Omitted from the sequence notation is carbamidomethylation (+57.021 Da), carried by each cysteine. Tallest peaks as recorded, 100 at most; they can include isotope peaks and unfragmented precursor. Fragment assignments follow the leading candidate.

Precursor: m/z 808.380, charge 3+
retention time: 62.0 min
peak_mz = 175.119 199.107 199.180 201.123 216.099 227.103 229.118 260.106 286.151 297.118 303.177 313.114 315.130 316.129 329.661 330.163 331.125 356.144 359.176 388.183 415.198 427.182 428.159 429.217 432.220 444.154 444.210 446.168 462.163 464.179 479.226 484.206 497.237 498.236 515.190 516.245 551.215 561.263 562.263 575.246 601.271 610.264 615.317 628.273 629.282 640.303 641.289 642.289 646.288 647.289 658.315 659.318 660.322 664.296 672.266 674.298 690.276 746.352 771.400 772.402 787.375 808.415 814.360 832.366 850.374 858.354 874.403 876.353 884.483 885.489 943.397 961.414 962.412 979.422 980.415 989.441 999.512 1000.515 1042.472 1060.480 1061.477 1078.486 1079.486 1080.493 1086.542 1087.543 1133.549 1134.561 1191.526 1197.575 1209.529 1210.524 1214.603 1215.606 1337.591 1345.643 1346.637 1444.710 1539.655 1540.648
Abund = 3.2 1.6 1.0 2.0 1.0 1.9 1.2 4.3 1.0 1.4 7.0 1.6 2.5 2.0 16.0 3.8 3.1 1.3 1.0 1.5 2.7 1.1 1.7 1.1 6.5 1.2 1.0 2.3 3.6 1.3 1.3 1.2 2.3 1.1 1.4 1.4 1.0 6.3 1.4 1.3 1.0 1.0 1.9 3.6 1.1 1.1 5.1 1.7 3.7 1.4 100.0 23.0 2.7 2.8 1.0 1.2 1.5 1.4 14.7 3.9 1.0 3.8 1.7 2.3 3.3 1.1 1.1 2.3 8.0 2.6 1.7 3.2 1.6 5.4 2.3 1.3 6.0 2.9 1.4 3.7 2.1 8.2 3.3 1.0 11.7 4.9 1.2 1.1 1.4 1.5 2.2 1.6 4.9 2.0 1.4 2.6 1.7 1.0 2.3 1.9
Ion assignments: y1+ (175.119), y2+ (303.177), y3+ (432.220), y4+ (561.263), y5+ (658.315), y5++ (329.661), y6+ (771.400), y7+ (884.483), y8+ (999.512), y9+ (1086.542), y10+ (1214.603), y11+ (1345.643), y12+ (1444.710), y13++ (787.375), b5+ (464.179), b6+ (551.215), b7+ (664.296), b8+ (850.374), b9+ (979.422), b10+ (1078.486), b11+ (1209.529), b12+ (1337.591), b14+ (1539.655), y2-NH3+ (286.151), y3-NH3+ (415.198), y5-H2O+ (640.303), y5-NH3+ (641.289), y10-NH3+ (1197.575), b4-H2O+ (315.130), b5-H2O+ (446.168), b7-H2O+ (646.288), b8-H2O+ (832.366), b9-H2O+ (961.414), b10-H2O+ (1060.480), b11-H2O+ (1191.526), int(PE-CO) (199.107), int(SL) (201.123), int(QS) (216.099), int(PE) (227.103), int(EV) (229.118), int(MQ) (260.106), int(QSD-H2O) (313.114), int(WE) (316.129), int(QSD) (331.125), int(PEE) (356.144), int(VMQ) (359.176), int(QSDL) (444.210), int(MQSD) (462.163), int(PEEQ) (484.206), int(SLWE) (516.245), y5++ isotope (330.163), y4+ isotope (562.263), y5-NH3+ isotope (642.289), b7-H2O+ isotope (647.289), y5+ isotope (659.318), y5+ 2nd isotope (660.322), y6+ isotope (772.402), y7+ isotope (885.489), b9-H2O+ isotope (962.412), y8+ isotope (1000.515), b10-H2O+ isotope (1061.477), b10+ isotope (1079.486), b10+ 2nd isotope (1080.493), y9+ isotope (1087.543), b11+ isotope (1210.524), y10+ isotope (1215.606), y11+ isotope (1346.637), b14+ isotope (1540.648)
Best candidate: SGSTMSLWEVMQSDLIPEEQR
Probability correct: 0.99
Molecular formula: C102H163N27O37S2 | Calculated monoisotopic mass: 2422.1145 Da | Matched intensity: 87% | Bond coverage: 16 of 20 | Organism: Canis lupus | Observed mass: 2422.118 Da | Residues the ladder does not order: S1-M5

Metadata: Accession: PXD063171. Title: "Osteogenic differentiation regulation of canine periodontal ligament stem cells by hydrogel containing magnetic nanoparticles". The analysed material came from Canis lupus lupus. The sample: material: periodontal ligament stem cells. The proteins had been digested by trypsin. What were the spectra measured on? Q Exactive.